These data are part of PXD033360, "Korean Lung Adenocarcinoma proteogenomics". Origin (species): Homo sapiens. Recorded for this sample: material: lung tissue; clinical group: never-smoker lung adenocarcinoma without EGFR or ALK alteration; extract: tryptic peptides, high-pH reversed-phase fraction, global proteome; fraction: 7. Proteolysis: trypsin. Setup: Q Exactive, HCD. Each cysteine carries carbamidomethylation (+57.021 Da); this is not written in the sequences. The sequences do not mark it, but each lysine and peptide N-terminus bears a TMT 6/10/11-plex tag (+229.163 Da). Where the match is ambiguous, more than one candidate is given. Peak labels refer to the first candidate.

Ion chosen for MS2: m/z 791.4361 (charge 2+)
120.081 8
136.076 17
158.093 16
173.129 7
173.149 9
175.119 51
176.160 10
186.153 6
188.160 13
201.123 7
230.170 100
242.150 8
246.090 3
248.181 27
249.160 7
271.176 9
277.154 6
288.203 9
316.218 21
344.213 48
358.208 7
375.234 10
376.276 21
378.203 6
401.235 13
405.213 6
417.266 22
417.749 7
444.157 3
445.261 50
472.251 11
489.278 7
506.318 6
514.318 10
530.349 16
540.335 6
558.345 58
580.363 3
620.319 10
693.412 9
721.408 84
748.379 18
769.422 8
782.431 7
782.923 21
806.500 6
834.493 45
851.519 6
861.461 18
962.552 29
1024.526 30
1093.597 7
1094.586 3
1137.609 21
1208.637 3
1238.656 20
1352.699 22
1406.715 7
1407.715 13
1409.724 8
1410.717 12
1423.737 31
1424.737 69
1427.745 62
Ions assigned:
175.119: y1 +R
288.203: y2 +L
375.234: y3 +S
489.278: y4 +N
620.319: y5 +M
748.379: y6 +Q
861.461: y7 +L
1024.526: y8 +Y
1137.609: y9 +L
1238.656: y10 +T
344.213: b1 +N
445.261: b2 +T
558.345: b3 +L
721.408: b4 +Y
834.493: b5 +L
962.552: b6 +Q
1093.597: b7 +M
158.093: y1-NH3
271.176: y2-NH3
358.208: y3-NH3
472.251: y4-NH3
540.335: b3-H2O
316.218: a1
417.266: a2
530.349: a3
693.412: a4
806.500: a5
782.431: prec-H2O(2+)
782.923: prec-NH3(2+)
173.129: int SL-CO
201.123: int SL
242.150: int LQ
246.090: int MN
249.160: int LY-CO
277.154: int LY
378.203: int TLY
405.213: int YLQ
136.076: Imm-Y
230.170: whole tag
Peptide call: NTLYLQMNSLR (0.99)
Modifications: only the fixed ones; Calculated mass: 1580.8548 Da; Backbone bonds with an ion: 10 of 10; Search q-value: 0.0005; Stretches of unproven order: none